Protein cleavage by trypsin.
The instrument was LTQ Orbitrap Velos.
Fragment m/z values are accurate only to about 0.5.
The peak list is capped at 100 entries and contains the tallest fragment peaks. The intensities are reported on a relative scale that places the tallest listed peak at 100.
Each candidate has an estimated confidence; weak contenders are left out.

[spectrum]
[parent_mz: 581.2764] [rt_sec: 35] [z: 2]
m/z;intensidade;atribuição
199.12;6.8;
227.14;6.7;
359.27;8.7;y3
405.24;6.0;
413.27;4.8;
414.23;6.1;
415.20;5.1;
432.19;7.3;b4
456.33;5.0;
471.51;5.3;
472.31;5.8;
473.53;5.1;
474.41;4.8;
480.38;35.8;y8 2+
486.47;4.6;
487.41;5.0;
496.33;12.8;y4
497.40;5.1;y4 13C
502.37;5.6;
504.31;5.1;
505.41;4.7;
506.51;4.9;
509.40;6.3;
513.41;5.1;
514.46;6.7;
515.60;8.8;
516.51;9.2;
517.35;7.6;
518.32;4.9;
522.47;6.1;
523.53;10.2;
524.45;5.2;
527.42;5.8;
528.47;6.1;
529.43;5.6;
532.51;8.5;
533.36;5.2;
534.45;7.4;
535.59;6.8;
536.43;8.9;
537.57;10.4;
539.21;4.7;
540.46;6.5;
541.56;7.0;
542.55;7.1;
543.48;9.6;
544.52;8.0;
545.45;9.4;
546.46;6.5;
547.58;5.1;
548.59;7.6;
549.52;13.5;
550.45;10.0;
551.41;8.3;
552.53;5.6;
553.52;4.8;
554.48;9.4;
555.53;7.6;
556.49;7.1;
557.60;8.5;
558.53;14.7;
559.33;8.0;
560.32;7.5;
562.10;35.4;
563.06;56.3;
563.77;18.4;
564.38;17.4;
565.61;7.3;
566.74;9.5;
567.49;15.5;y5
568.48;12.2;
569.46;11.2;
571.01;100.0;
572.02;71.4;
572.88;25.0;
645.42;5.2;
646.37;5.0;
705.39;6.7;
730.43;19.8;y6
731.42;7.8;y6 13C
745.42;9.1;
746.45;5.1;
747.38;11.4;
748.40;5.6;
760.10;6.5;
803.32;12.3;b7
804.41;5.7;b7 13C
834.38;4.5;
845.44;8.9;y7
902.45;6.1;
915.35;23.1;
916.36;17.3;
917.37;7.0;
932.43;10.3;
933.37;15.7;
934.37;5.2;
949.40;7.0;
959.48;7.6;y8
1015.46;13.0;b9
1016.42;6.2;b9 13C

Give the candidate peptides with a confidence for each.
- SDNDYAHLVK (secure)

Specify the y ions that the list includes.
y3, y4, y5, y6, y7 and y8.